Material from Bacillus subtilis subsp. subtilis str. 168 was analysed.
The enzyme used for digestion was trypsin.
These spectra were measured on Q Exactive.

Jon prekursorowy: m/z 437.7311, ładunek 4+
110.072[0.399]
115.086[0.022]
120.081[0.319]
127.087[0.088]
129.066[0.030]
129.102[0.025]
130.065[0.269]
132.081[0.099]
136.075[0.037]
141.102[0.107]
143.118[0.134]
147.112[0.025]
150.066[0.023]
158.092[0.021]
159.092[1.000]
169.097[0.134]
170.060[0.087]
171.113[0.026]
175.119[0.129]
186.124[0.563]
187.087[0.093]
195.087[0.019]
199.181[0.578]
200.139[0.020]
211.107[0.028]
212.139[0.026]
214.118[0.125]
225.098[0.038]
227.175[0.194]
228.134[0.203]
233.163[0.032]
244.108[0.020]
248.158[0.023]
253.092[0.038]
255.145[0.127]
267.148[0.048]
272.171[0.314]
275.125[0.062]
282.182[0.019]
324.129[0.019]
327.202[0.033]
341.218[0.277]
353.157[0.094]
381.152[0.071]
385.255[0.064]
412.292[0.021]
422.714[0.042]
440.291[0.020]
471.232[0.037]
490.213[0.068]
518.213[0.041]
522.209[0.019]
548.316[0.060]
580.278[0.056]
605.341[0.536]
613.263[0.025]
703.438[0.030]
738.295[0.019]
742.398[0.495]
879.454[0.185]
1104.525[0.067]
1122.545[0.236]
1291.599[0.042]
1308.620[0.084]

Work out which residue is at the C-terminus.
Arginine, written R.

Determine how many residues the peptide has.
The peptide has 15 residues.

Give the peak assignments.
175.12 y1, 272.17 y2, 385.26 y3, 548.32 y4, 605.34 y5, 742.40 y6, 879.45 y7, 1122.55 y10, 1308.62 y11, 227.18 b2, 341.22 b3, 440.29 b4, 158.09 y1-NH3, 255.15 y2-NH3, 1104.53 y10-H2O, 1291.60 y11-NH3, 199.18 a2, 412.29 a4, 129.07 int(GA), 186.12 int(NV-CO), 195.09 int(HG), 200.14 int(IN-CO), 214.12 int(NV), 225.10 int(DH-CO), 228.13 int(IN), 244.11 int(WG), 253.09 int(DH), 275.13 int(HH), 324.13 int(ADH), 327.20 int(INV), 381.15 int(GADH), 471.23 int(HGYI), 110.07 imm(H), 136.08 imm(Y), 159.09 imm(W)

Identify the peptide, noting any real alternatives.
LINVWGADHHGYIPR (99%)

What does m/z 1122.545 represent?
Peak at m/z 1122.545, assigned y10: the last 10 residues (GADHHGYIPR), charge 1+.

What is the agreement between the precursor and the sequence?
Theory gives m/z 437.7311; the error is then -0.1 ppm.